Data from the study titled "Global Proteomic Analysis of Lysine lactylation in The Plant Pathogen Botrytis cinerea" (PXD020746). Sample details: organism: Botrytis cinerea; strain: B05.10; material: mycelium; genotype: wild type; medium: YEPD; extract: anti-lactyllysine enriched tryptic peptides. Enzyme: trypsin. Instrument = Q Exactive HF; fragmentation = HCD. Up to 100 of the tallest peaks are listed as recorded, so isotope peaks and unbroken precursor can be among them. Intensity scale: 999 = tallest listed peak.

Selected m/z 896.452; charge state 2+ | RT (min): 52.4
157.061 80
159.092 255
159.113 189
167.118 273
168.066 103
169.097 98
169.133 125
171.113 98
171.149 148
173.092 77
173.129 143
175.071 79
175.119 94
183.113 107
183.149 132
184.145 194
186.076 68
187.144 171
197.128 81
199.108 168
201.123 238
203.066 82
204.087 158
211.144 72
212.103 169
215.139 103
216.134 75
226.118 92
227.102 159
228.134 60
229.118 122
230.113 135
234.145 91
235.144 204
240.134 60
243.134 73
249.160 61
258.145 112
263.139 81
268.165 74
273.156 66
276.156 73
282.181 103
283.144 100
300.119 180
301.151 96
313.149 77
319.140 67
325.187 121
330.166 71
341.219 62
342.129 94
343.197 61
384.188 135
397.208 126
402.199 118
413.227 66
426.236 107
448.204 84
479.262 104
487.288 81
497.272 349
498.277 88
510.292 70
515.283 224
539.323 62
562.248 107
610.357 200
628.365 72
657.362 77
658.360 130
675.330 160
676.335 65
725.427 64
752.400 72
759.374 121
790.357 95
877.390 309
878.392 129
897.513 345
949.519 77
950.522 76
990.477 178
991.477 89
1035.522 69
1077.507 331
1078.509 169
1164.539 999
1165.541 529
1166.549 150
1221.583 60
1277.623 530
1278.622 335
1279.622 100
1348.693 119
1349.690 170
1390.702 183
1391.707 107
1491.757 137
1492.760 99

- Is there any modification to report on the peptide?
  Nope.

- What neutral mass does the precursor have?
  1790.889 Da, which is the difference m/z − 1.00728 multiplied by 2.

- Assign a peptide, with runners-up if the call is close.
  ATGATLISSLSDLNGDEK
Reliability: high

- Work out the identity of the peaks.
  int SS-18 (157.061); b2 (173.092); int IS-28 (173.129); int SS (175.071); int IS-18 (183.113); int TL-28 (187.144); int TL-18 (197.128); int IS (201.123); int SD (203.066); b3-18 (212.103); int TL (215.139); int LN (228.134); int DL (229.118); b3 (230.113); y2-18 (258.145); a4 (273.156); y2 (276.156); b4-18 (283.144); b4 (301.151); int GATL (343.197); b5-18 (384.188); b5 (402.199); y4 (448.204); a6 (487.288); b6-18 (497.272); b6-18 isotope (498.277); b6 (515.283); y5 (562.248); b7-18 (610.357); b7 (628.365); y6 (675.330); y6 isotope (676.335); y7 (790.357); y8 (877.390); y8 isotope (878.392); y9 (990.477); y9 isotope (991.477); y10 (1077.507); y10 isotope (1078.509); y11 (1164.539); y11 isotope (1165.541); y11 2nd isotope (1166.549); y12 (1277.623); y12 isotope (1278.622); y12 2nd isotope (1279.622); y13 (1390.702); y13 isotope (1391.707); y14 (1491.757); y14 isotope (1492.760)

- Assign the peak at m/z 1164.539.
  The signal at m/z 1164.539 is annotated y11: the last 11 residues (SSLSDLNGDEK), charge 1+.

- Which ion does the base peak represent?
  You are looking at y11 at m/z 1164.539, which corresponds to the last 11 residues (SSLSDLNGDEK), charge 1+.

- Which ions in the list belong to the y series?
  y2, y4, y5, y6, y7, y8, y9, y10, y11, y12, y13 and y14.

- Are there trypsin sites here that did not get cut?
  There are none.